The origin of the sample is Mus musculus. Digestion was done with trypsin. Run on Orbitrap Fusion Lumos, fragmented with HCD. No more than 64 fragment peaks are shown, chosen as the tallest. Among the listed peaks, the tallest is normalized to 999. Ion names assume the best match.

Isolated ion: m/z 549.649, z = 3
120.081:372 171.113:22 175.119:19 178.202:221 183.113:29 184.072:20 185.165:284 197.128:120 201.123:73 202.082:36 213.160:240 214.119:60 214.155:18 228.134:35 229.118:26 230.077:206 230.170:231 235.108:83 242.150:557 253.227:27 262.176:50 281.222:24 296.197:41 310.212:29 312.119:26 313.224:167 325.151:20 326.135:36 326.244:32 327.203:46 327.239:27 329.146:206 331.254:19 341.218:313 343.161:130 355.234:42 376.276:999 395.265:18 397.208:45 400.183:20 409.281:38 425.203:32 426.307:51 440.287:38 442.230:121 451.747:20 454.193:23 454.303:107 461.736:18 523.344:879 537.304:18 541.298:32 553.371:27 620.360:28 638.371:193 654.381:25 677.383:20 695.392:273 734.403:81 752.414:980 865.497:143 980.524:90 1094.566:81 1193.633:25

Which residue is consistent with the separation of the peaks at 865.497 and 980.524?
They sit 115.027 apart, and that matches aspartate (D) (residue mass 115.027).

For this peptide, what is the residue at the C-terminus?
The residue is lysine (K).

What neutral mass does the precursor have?
A neutral mass of 1645.925 Da follows from (m/z − 1.00728) × 3.

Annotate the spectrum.
mz,ion
376.28,y1 +K[TMT6plex]
523.34,y2 +F
262.18,y2++
638.37,y3 +D
695.39,y4 +G
752.41,y5 +G
865.50,y6 +L
980.52,y7 +D
1094.57,y8 +N
1193.63,y9 +V
242.15,b3 +GAL
341.22,b4 +V
454.30,b5 +I
553.37,b6 +V
620.36,y3-H2O
677.38,y4-H2O
734.40,y5-H2O
214.16,a3
313.22,a4
426.31,a5
171.11,internal LG
185.17,internal LV-CO
201.12,internal DL-CO
202.08,internal ND-CO
213.16,internal LV
214.12,internal VN
228.13,internal LGG
229.12,internal DL
230.08,internal ND
326.24,internal LVI
327.20,internal IVN
329.15,internal VND
343.16,internal NDL
400.18,internal NDLG
442.23,internal IVND
120.08,Imm-F
230.17,intact tag

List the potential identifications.
GALVIVNDLGGDFK[TMT6plex] - 99%